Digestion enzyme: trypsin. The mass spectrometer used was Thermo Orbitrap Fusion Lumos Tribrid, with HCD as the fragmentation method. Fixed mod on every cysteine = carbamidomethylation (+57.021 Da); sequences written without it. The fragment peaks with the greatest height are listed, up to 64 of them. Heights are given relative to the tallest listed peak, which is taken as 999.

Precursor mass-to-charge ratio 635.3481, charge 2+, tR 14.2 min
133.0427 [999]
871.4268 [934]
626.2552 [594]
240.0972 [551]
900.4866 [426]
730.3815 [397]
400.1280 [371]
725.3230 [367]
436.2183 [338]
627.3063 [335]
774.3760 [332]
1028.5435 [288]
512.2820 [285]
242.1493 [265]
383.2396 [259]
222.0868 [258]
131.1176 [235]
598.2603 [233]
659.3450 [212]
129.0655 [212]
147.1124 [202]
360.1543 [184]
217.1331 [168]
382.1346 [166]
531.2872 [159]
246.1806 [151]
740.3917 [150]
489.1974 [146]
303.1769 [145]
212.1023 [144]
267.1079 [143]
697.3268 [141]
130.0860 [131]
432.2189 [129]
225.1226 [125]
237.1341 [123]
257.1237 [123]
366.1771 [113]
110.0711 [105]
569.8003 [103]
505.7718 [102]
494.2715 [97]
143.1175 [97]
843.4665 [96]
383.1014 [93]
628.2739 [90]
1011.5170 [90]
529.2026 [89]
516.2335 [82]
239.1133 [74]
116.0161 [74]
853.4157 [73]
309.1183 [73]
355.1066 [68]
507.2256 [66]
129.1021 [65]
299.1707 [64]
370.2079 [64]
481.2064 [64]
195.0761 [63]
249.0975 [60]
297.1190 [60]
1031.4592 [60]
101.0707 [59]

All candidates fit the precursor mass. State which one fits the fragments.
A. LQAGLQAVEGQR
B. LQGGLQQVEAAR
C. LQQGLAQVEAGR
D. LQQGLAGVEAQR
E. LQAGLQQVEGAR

C; LQQGLAQVEAGR.

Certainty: 0.99
What each peak is: y3 at 303.1769, y4 at 432.2189, y5 at 531.2872, y6 at 659.3450, y7 at 730.3815, y8 at 843.4665, y9 at 900.4866, y10 at 1028.5435, b2 at 242.1493, b3 at 370.2079, y10-17 at 1011.5170, y10-18(2+) at 505.7718, y11-18(2+) at 569.8003, b2-17 at 225.1226, internal-QGL at 299.1707, immonium Q at 101.0707